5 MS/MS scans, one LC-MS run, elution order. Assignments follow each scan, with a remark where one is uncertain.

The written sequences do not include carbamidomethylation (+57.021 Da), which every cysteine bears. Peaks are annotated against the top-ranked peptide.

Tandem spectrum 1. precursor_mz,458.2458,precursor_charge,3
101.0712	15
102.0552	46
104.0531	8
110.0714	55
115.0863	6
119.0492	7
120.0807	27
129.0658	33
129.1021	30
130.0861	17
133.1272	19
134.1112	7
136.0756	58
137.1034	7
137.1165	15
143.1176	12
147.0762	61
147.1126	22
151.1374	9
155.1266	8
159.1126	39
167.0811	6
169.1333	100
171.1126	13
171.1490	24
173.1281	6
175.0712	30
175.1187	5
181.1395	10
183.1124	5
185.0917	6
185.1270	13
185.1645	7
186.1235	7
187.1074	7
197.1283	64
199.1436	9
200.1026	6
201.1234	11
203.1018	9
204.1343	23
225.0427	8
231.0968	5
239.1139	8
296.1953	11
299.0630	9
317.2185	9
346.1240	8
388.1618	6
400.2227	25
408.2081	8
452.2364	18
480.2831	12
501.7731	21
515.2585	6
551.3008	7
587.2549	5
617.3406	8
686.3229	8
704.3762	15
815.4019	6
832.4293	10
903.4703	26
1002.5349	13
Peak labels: [(147.11, "y(1)+ +K"), (204.13, "y(2)+ +G"), (317.22, "y(3)+ +L"), (159.11, "y(3)++"), (480.28, "y(4)+ +Y"), (617.34, "y(5)+ +H"), (704.38, "y(6)+ +S"), (832.43, "y(7)+ +Q"), (903.47, "y(8)+ +A"), (452.24, "y(8)++"), (1002.53, "y(9)+ +V"), (501.77, "y(9)++"), (551.30, "y(10)++ +V"), (400.22, "y(11)+++ +P"), (175.07, "b(2)+ +SS"), (129.10, "y(1)-H2O+"), (130.09, "y(1)-NH3+"), (186.12, "y(2)-H2O+"), (187.11, "y(2)-NH3+"), (815.40, "y(7)-NH3+"), (408.21, "y(7)-NH3++"), (147.08, "a(2)+"), (143.12, "int VA-CO"), (167.08, "int SP-H2O"), (169.13, "int PV-CO"), (171.11, "int VA"), (171.15, "int VV-CO"), (185.09, "int SP"), (197.13, "int PV"), (199.14, "int VV"), (200.10, "int AQ"), (296.20, "int PVV"), (388.16, "int SHY"), (101.07, "imm. Q"), (110.07, "imm. H"), (136.08, "imm. Y")]
Interpretation: SSPVVAQSHYLGK, 99%
Intensity explained: 72%

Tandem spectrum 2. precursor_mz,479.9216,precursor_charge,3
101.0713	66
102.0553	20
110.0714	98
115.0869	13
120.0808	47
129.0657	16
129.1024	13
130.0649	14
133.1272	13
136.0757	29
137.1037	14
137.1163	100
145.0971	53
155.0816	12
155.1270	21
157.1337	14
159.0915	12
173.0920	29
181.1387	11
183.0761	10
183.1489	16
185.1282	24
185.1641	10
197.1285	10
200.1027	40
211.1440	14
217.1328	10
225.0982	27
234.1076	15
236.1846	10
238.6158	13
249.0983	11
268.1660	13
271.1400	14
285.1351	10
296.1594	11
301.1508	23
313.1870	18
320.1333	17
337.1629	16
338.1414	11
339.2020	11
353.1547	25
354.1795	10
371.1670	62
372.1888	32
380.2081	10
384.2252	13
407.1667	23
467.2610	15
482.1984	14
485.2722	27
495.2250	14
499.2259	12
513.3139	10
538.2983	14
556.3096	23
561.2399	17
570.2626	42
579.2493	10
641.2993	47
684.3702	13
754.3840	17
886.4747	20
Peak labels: [(234.11, "y(2)+ +SQ"), (371.17, "y(3)+ +H"), (499.23, "y(4)+ +Q"), (570.26, "y(5)+ +A"), (641.30, "y(6)+ +A"), (754.38, "y(7)+ +L"), (173.09, "b(2)+ +TA"), (301.15, "b(3)+ +Q"), (372.19, "b(4)+ +A"), (485.27, "b(5)+ +L"), (556.31, "b(6)+ +A"), (684.37, "b(7)+ +Q"), (129.07, "y(1)-H2O+"), (353.15, "y(3)-H2O+"), (482.20, "y(4)-NH3+"), (155.08, "b(2)-H2O+"), (354.18, "b(4)-H2O+"), (467.26, "b(5)-H2O+"), (538.30, "b(6)-H2O+"), (145.10, "a(2)+"), (157.13, "int AL-CO"), (185.13, "int AL"), (200.10, "int AQ"), (225.10, "int HS"), (271.14, "int AQA"), (313.19, "int QAL"), (337.16, "int AQH"), (384.23, "int AQAL"), (101.07, "imm. Q"), (110.07, "imm. H")]
Interpretation: TAQALAQLAAQHSQ, 99%
Intensity explained: 59%

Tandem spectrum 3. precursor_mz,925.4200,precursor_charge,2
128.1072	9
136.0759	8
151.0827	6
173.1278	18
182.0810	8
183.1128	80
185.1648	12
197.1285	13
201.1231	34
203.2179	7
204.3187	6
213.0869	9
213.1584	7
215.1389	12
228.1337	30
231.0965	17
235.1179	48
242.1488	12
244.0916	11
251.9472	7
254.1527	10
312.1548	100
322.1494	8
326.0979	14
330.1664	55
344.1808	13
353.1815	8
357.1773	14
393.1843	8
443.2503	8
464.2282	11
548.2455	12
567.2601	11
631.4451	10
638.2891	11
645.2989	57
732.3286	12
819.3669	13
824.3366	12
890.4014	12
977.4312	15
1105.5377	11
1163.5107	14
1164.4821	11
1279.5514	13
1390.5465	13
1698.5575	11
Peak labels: [(182.08, "y(1)+ +Y"), (548.25, "y(5)+"), (645.30, "y(6)+ +P"), (732.33, "y(7)+ +S"), (819.37, "y(8)+ +S"), (890.40, "y(9)+ +A"), (977.43, "y(10)+ +S"), (1163.51, "y(11)+ +W"), (201.12, "b(2)+ +VT"), (330.17, "b(3)+ +E"), (443.25, "b(4)+ +I"), (1390.55, "y(13)-NH3+"), (183.11, "b(2)-H2O+"), (312.15, "b(3)-H2O+"), (173.13, "a(2)+"), (213.09, "int TE-H2O"), (231.10, "int TE"), (235.12, "int PH"), (322.15, "int SPH"), (344.18, "int TEI"), (464.23, "int PHSAA"), (136.08, "imm. Y")]
Interpretation: VTEIQ[+0.9840]DWSASSPHSAAY, 70%; alternatively VTEIQDWSASSPHSAAY via the M+1 peak, 25%

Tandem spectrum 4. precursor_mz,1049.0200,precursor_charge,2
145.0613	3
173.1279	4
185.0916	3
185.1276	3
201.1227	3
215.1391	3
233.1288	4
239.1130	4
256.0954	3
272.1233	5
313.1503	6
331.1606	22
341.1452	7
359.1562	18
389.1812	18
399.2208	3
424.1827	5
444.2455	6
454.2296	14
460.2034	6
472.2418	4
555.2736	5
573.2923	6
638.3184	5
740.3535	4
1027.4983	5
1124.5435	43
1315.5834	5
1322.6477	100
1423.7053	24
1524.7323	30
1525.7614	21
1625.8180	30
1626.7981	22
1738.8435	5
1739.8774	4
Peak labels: [(1027.50, "y(8)+"), (1124.54, "y(9)+ +P"), (1322.65, "y(11)+ +PT"), (1423.71, "y(12)+ +T"), (1524.73, "y(13)+ +T"), (1625.82, "y(14)+ +T"), (359.16, "b(4)+"), (472.24, "b(5)+ +I"), (573.29, "b(6)+ +T"), (341.15, "b(4)-H2O+"), (454.23, "b(5)-H2O+"), (555.27, "b(6)-H2O+"), (331.16, "a(4)+"), (444.25, "a(5)+"), (215.14, "int IT"), (272.12, "int N[+0.9840]GV")]
Interpretation: SN[+0.9840]GVITTTPTPPGQYFYPR, 90%
Intensity explained: 71%

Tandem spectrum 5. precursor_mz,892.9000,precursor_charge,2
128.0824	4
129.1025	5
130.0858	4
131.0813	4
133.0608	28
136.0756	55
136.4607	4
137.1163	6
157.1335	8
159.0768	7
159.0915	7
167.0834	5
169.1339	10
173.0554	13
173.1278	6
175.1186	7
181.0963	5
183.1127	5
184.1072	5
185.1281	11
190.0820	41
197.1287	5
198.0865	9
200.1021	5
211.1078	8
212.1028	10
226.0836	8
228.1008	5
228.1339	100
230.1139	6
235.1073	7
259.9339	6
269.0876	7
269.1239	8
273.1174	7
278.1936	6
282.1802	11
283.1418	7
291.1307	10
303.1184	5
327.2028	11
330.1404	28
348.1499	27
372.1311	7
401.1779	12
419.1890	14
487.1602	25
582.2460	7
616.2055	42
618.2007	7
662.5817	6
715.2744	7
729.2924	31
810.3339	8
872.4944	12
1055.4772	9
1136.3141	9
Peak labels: [(133.06, "y(1)+ +N"), (190.08, "y(2)+ +G"), (291.13, "y(3)+ +T"), (348.15, "y(4)+ +G"), (419.19, "y(5)+ +A"), (582.25, "y(6)+ +Y"), (228.13, "b(2)+ +VQ"), (327.20, "b(3)+ +V"), (1055.48, "b(9)+"), (173.06, "y(2)-NH3+"), (273.12, "y(3)-H2O+"), (330.14, "y(4)-H2O+"), (401.18, "y(5)-H2O+"), (211.11, "b(2)-NH3+"), (131.08, "int GT-CO"), (159.08, "int GT"), (169.13, "int VP-CO"), (184.11, "int PN-CO"), (197.13, "int VP"), (212.10, "int PN"), (230.11, "int AGT"), (235.11, "int YA"), (372.13, "int PNC"), (487.16, "int PNCD"), (616.21, "int PNCDE"), (136.08, "imm. Y")]
Interpretation: VQVPNCDEIFYAGTGN via the M+1 peak, 85%; alternatively something else, 15%
Intensity explained: 68%

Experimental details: Species: Homo sapiens. Conditions of this sample: material: cultured cells; fraction: HILIC fraction 11. The fragments were produced by HCD.